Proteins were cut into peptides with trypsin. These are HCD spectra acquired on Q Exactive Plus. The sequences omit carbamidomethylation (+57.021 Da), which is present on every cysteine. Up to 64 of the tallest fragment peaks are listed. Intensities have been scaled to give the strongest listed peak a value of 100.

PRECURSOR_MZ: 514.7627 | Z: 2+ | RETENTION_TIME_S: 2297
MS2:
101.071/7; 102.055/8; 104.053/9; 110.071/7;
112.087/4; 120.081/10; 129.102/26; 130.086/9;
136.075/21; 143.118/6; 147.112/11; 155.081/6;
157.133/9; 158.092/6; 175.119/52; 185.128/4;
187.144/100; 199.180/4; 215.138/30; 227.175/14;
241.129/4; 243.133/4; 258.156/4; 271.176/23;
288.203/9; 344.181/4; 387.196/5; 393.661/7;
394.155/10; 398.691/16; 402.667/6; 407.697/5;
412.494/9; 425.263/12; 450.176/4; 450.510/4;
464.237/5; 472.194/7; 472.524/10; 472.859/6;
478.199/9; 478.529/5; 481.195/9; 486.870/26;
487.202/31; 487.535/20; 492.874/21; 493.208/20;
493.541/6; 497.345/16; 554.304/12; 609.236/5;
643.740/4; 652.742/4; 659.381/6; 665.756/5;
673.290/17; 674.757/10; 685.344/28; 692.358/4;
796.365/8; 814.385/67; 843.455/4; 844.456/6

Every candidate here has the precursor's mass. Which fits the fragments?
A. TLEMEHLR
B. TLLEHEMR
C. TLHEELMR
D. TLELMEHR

The answer is A, TLEMEHLR. Totals of matched b and y ions: 10 for A, 5 for B, 5 for C and 7 for D.

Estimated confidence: 99%
Fragment assignments:
y1 175.119
y2 288.203
y3 425.263
y4 554.304
y5 685.344
y6 814.385
y6(2+) 407.697
y7(2+) 464.237
b2 215.138
b3 344.181
y1-NH3 158.092
y2-NH3 271.176
y6-H2O(2+) 398.691
a2 187.144
int(LE) 243.133
imm. E 102.055
imm. M 104.053
imm. H 110.071
imm. R-NH3 112.087